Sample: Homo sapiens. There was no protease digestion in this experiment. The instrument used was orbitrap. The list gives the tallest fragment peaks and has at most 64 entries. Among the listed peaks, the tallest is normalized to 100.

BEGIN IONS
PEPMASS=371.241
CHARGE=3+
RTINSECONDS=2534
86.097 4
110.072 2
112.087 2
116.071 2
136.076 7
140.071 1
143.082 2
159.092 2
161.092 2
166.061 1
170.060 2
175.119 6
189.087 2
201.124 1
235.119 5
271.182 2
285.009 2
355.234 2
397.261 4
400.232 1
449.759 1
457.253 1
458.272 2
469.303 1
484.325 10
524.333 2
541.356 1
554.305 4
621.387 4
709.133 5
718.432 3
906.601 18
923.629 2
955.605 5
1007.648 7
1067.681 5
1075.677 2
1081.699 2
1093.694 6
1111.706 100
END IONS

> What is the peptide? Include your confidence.
STIRIPIRR (firm, 99%)

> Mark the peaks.
86.097: immonium L/I
112.087: immonium R-NH3
161.092: a2
175.119: y1
189.087: b2
271.182: y4^2+
397.261: y6-NH3^2+
458.272: b4
469.303: b8^2+
484.325: int. TIRI
524.333: y4-NH3
541.356: y4
906.601: y7-NH3
923.629: y7
1007.648: y8-NH3
1111.706: prec

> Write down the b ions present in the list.
b2, b4 and b8.

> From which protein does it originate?
E3 ubiquitin-protein ligase RLIM (RLIM, Q9NVW2), residues 380 to 388.